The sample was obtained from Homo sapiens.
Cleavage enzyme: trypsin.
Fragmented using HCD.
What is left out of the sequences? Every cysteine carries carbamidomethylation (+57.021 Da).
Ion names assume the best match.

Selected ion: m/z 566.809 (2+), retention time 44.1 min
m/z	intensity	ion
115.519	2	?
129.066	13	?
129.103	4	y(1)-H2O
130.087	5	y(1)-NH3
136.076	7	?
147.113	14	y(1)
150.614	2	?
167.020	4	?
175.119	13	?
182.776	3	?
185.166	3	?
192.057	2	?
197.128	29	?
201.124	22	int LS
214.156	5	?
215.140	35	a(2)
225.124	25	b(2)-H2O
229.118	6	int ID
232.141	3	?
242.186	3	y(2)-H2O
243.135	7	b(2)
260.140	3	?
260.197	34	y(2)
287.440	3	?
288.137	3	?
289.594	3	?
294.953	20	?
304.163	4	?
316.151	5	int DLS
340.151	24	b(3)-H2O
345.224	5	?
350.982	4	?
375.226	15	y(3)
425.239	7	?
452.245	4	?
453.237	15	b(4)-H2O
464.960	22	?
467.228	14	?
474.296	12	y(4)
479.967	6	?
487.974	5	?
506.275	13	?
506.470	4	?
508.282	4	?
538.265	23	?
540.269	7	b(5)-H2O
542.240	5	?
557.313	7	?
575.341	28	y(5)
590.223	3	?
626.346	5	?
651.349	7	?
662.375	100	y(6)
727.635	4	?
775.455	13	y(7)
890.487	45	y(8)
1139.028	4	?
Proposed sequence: Q(deam)IDLSTVDLK
Match confidence: almost certain, 99%
PTMs: deamidation on Q1
Bond coverage: 8 of 9
Taxon: Homo sapiens
Precursor neutral mass: 1131.603 Da